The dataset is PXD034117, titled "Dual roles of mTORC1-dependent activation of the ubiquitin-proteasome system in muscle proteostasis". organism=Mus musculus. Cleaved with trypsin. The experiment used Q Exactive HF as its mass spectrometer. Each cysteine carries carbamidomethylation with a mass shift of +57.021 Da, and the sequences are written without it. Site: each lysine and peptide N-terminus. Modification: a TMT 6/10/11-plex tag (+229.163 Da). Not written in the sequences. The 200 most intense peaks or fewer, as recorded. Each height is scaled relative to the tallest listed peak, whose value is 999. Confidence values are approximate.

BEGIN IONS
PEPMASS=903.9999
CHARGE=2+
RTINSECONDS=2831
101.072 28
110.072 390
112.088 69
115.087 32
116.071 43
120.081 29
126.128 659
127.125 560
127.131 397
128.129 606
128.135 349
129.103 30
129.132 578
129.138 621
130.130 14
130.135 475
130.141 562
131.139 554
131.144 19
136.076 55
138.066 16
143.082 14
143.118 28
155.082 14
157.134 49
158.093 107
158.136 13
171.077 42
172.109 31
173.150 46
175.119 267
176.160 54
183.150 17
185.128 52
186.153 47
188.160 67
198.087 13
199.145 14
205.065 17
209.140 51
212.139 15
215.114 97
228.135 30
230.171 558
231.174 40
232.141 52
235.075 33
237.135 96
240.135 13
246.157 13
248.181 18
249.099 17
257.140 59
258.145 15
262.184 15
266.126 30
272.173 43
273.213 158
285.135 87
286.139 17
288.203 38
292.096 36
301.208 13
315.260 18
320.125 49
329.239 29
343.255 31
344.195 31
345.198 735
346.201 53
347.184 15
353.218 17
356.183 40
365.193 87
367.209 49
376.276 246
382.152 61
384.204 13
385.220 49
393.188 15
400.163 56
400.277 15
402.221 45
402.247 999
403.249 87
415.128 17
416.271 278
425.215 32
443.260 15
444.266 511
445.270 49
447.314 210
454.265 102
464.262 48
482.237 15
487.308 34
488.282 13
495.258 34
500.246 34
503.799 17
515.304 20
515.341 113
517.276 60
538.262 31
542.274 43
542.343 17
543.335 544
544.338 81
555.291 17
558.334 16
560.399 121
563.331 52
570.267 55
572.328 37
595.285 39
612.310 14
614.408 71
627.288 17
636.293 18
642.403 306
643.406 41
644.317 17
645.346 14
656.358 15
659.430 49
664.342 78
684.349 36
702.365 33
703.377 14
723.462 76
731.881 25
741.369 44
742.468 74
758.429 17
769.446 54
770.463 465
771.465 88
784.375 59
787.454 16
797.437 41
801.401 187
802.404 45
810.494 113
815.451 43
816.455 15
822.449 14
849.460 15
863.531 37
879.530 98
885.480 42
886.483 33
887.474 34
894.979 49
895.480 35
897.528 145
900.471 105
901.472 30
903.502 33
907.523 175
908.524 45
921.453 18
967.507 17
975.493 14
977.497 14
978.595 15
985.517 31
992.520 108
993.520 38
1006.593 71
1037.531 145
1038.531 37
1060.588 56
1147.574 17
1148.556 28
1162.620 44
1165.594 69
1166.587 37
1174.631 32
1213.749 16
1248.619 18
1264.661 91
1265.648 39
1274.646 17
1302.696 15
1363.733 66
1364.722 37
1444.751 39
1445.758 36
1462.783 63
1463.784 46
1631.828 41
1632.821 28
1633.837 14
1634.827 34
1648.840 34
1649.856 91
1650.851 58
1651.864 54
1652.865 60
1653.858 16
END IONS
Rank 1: DVVVQHVHFDGLGR (99%)
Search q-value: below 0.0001
Species: Mus musculus
Observed mass: 1805.985 Da
Order not shown by the fragments: none
Peak assignments: 175.12 is y1, 232.14 is y2, 402.25 is y4, 517.28 is y5, 664.34 is y6, 801.40 is y7, 900.47 is y8, 1037.53 is y9, 1165.59 is y10, 1264.66 is y11, 1363.73 is y12, 345.20 is b1, 444.27 is b2, 543.34 is b3, 642.40 is b4, 770.46 is b5, 907.52 is b6, 1006.59 is b7, 503.80 is b7^2+, 572.33 is b8^2+, 731.88 is b11^2+, 158.09 is y1-NH3, 215.11 is y2-NH3, 385.22 is y4-NH3, 500.25 is y5-NH3, 784.38 is y7-NH3, 1147.57 is y10-H2O, 1148.56 is y10-NH3, 1444.75 is b11-H2O, 416.27 is a2, 515.34 is a3, 614.41 is a4, 742.47 is a5, 879.53 is a6, 978.60 is a7, 199.15 is internal VV, 209.14 is internal HV-CO, 228.14 is internal VQ, 237.14 is internal HV, 257.14 is internal HF-CO, 266.13 is internal QH, 285.14 is internal HF, 286.14 is internal DGL, 320.13 is internal FDG, 365.19 is internal VQH, 384.20 is internal VHF, 400.16 is internal HFD, 464.26 is internal VVQH, 101.07 is imm(Q), 110.07 is imm(H), 112.09 is imm(R-NH3), 120.08 is imm(F), 230.17 is cleaved tag, 126.13 is reporter ion, 127.13 is reporter ion, 127.13 is reporter ion, 128.13 is reporter ion, 128.14 is reporter ion, 129.13 is reporter ion, 129.14 is reporter ion, 130.13 is reporter ion, 130.14 is reporter ion, 130.14 is reporter ion, 131.14 is reporter ion, 131.14 is reporter ion, 231.17 is cleaved tag M+1, 258.15 is internal HF-CO M+1, 346.20 is b1 M+1, 403.25 is y4 M+1, 445.27 is b2 M+1, 544.34 is b3 M+1, 643.41 is b4 M+1, 771.47 is b5 M+1, 802.40 is y7 M+1, 901.47 is y8 M+1, 908.52 is b6 M+1, 1038.53 is y9 M+1, 1445.76 is b11-H2O M+1